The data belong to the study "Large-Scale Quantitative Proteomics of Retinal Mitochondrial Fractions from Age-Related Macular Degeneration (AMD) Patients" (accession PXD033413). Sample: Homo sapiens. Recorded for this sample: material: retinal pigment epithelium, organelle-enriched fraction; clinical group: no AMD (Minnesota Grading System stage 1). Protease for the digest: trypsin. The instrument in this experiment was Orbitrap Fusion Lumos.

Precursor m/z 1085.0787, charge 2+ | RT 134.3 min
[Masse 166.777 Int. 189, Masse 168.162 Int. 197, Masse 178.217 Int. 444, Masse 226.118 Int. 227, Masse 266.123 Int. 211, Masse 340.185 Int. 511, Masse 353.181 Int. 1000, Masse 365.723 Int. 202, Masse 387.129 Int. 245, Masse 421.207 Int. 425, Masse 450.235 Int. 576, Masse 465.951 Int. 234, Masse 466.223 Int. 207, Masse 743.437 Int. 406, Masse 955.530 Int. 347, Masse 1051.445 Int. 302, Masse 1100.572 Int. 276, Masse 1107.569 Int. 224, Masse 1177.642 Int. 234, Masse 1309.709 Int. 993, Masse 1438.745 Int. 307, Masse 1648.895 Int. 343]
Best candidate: [-17.0265]-QLQPAPLEPLGSPDAGLGAAVGK [good, 90%]
Modifications: cyclisation to pyroglutamate on the N-terminus; Formula: C97H157N25O31; Monoisotopic mass: 2168.1477 Da; Intensity explained: 58%; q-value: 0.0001; Measured neutral mass: 2168.143 Da
Assigned peaks: [(226.118, "int QP"), (340.185, "int PLE"), (353.181, "b3"), (450.235, "b4"), (743.437, "y9"), (955.530, "y11"), (1309.709, "y15"), (1438.745, "y16"), (1648.895, "y18")]